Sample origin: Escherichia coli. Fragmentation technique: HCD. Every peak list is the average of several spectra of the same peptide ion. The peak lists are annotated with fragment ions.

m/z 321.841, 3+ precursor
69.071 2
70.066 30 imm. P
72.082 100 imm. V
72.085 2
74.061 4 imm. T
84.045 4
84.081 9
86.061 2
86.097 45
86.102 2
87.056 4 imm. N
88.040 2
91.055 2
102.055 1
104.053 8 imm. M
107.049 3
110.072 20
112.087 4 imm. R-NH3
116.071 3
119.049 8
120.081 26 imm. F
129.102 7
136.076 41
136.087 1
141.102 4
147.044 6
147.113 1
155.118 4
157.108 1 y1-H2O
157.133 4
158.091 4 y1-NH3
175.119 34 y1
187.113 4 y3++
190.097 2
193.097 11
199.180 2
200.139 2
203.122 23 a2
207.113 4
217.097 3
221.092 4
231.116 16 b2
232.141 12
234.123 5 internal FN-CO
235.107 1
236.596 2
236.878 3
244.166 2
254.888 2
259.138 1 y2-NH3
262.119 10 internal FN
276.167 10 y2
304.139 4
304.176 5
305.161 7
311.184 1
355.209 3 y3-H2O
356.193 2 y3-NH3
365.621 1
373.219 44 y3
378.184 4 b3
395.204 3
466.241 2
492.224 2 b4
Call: MVFNVPTR, confident
Elemental formula: C43H70N12O11S
Calculated monoisotopic mass: 962.5008 Da
Order taken from the database: M1-V2